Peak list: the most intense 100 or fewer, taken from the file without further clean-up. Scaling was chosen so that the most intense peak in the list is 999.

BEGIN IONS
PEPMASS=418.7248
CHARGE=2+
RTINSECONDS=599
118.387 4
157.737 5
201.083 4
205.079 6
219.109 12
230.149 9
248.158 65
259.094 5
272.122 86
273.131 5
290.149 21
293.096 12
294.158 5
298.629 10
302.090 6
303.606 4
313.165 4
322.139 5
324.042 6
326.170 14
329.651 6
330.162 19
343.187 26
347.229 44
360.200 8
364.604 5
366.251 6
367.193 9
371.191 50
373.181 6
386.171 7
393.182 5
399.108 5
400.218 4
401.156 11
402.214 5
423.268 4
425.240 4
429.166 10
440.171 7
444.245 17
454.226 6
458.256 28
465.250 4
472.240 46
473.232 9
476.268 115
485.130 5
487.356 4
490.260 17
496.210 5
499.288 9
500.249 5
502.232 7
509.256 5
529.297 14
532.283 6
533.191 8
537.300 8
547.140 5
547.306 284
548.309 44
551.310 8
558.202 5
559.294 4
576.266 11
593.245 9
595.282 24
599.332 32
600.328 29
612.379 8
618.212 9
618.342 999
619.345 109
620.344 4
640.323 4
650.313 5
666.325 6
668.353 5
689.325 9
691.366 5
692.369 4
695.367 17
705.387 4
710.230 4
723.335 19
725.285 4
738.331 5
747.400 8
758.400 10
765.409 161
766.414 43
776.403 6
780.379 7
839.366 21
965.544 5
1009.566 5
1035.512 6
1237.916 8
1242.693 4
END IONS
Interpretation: AFAAEVTK, probability 99%
Monoisotopic mass: 835.4440 Da | Cleavages seen: 6 of 7 | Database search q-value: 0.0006 | Neutral mass: 835.435 Da | Specificity: one end was not made by the enzyme
Labelled peaks:
ion	m/z
y_6	618.342
y_5	547.306
y_7	765.409
y_4	476.268
y_6 iso1	619.345
internal AAE	272.122
y_2	248.158
internal AAEV	371.191
y_3	347.229
y_5 iso1	548.309
y_7 iso1	766.414
y_6-H2O	600.328
y_4-H2O	458.256
b_3	290.149
internal EVT	330.162
y_5-H2O	529.297
b_2	219.109
y_2-H2O	230.149
y_7-H2O	747.400
y_6 iso2	620.344

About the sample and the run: Protease for the digest: trypsin. These spectra were measured on timsTOF Pro.